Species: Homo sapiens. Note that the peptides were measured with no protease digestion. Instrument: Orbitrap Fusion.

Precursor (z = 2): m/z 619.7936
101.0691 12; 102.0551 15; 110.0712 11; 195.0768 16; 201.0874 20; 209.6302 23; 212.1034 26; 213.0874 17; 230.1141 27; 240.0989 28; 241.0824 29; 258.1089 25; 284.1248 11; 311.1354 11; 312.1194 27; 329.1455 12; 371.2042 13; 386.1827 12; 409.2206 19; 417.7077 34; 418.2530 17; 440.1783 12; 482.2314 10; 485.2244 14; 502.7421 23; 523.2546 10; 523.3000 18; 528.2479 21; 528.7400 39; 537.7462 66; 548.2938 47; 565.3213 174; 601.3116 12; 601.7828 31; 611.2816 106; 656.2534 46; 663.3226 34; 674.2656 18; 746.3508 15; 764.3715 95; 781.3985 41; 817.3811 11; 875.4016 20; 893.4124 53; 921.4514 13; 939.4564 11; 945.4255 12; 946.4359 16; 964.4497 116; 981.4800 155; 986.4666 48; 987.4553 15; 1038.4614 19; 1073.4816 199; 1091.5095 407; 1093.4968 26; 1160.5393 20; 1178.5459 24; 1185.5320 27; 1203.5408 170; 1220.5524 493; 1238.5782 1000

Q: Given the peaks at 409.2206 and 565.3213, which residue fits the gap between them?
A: That is a gap of 156.1007, so it matches arginine (R) (residue mass 156.1011).

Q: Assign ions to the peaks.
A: y3 at 409.22; y4 at 565.32; y6 at 781.40; y8 at 981.48; b2 at 258.11; b3 at 329.15; b6 at 674.27; b8 at 986.47; y4-17 at 548.29; y5-17 at 663.32; y6-17 at 764.37; y7-17 at 893.41; y8-17 at 964.45; y8-18(2+) at 482.23; y9-17 at 1093.50; b2-18 at 240.10; b2-17 at 241.08; b3-18 at 311.14; b3-17 at 312.12; b4-18 at 440.18; b6-18 at 656.25; b8-17(2+) at 485.22; b9-18(2+) at 528.25; b9-17(2+) at 528.74; a1 at 101.07; a2 at 230.11; precursor-17(2+) at 611.28; precursor at 1238.58; imm E at 102.06

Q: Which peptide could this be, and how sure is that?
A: QEAETDRRSF
Match probability: 0.99